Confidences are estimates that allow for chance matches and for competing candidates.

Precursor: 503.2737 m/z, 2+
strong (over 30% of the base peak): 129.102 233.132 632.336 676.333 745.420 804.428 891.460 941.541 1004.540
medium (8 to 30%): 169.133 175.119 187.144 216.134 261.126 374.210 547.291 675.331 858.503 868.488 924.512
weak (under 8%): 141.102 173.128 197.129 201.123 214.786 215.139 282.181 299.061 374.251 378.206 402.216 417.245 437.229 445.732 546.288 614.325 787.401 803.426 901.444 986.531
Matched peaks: 175.119: y1, 197.129: b2-CH4SO, 233.132: a2, 261.126: b2, 374.210: b3, 374.251: y3, 614.325: y5-H2O, 632.336: y5, 745.420: y6, 858.503: y7
Leading candidate: M[Oxidation]IIEEAKR - 90% / M[Oxidation]LLEEAKR - 10%
The sequence fits with Ile and with Leu.
PTMs: oxidation on M1
Chemical formula: C42H76N12O14S
Bond coverage: 5 of 7
Order not fixed by the main ion series: A6-K7

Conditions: Source organism: Homo sapiens. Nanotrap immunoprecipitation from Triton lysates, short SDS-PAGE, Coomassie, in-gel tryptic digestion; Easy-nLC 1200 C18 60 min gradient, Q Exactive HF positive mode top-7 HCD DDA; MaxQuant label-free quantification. Experimental condition: strain: U2OS; material: cell lysate pull-down (bound fraction); extract: nanotrap immunoprecipitation. Digestion: trypsin. The data come from Q Exactive HF. The peak lists were processed by MaxQuant, which moves fragments of known charge to their 1+ m/z.